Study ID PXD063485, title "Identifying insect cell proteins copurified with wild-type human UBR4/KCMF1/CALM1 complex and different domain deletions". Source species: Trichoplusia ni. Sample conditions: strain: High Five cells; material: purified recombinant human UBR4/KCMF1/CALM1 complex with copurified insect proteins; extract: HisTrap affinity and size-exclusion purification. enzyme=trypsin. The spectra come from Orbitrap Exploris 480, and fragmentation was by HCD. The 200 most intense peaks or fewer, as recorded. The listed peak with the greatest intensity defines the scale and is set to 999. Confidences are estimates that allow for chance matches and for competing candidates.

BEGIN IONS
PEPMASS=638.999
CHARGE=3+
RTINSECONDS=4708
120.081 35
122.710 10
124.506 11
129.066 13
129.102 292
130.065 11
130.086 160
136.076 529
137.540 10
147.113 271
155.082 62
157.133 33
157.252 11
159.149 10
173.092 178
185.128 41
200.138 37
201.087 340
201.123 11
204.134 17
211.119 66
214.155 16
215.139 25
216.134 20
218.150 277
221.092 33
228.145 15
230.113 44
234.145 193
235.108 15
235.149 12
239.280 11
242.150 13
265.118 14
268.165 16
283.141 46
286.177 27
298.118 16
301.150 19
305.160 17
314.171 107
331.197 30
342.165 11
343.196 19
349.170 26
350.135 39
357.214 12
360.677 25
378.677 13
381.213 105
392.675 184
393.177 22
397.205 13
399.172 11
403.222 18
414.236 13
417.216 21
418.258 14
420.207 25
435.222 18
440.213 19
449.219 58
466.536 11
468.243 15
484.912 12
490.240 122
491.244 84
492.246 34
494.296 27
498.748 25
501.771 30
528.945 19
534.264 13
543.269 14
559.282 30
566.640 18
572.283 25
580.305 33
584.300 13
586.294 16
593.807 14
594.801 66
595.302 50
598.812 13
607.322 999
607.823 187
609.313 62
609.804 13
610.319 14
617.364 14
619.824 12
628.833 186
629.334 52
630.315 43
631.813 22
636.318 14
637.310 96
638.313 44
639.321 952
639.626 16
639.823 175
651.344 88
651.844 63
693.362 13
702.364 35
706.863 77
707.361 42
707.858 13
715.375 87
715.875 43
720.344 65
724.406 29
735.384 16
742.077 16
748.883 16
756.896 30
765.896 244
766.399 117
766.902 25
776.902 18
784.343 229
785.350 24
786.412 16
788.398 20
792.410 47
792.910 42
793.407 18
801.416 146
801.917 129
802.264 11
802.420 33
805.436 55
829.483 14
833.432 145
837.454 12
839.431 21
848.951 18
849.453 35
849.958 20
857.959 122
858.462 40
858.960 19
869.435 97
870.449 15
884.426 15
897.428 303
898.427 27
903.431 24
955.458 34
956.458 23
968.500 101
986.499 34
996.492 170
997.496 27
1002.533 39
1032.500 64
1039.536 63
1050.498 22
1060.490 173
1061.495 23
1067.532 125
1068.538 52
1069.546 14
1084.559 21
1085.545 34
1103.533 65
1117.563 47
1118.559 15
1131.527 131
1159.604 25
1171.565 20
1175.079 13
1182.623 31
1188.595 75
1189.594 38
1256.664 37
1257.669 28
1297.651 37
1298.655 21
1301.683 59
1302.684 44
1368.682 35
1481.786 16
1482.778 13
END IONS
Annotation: 129.102 -> y1-18, 130.086 -> y1-17, 147.113 -> y1, 173.092 -> a2, 201.087 -> b2, 216.134 -> y2-18, 234.145 -> y2, 235.149 -> y2 13C, 283.141 -> internal ATQ-18, 286.177 -> a3, 301.150 -> internal ATQ, 314.171 -> b3, 343.196 -> internal TQL, 349.170 -> y3, 414.236 -> internal LATQ, 420.207 -> y4, 468.243 -> b5-18, 501.771 -> y9^2, 559.282 -> y10^2, 586.294 -> y11-17^2, 594.801 -> y11^2, 595.302 -> y11^2 13C, 651.344 -> y12^2, 651.844 -> y12^2 13C, 706.863 -> y13-17^2, 707.361 -> y13-17^2 13C, 707.858 -> y13-17^2 13C2, 715.375 -> y13^2, 715.875 -> y13^2 13C, 756.896 -> y14-18^2, 765.896 -> y14^2, 766.399 -> y14^2 13C, 766.902 -> y14^2 13C2, 792.410 -> y15-18^2, 792.910 -> y15-18^2 13C, 793.407 -> y15-18^2 13C2, 801.416 -> y15^2, 801.917 -> y15^2 13C, 802.420 -> y15^2 13C2, 848.951 -> y16-18^2, 849.453 -> y16-18^2 13C, 849.958 -> y16-18^2 13C2, 857.959 -> y16^2, 858.462 -> y16^2 13C, 858.960 -> y16^2 13C2, 1002.533 -> y9, 1117.563 -> y10, 1118.559 -> y10 13C, 1171.565 -> y11-17, 1188.595 -> y11, 1189.594 -> y11 13C, 1301.683 -> y12, 1302.684 -> y12 13C
Shortlist:
#1 AELATQLADNARQLADSK (99%)
PTMs: none
Molecular formula: C79H135N25O30
Share of listed intensity explained: 32%
Backbone bonds with an ion: 12 of 17
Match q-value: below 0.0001
From protein: Spectrin beta chain, non-erythrocytic 1 isoform X1 (LOC113507246, A0A7E5WZP3)
Residues: 2959-2976
Observed mass: 1913.975 Da
Order not shown by the fragments: A1-E2, N10-L14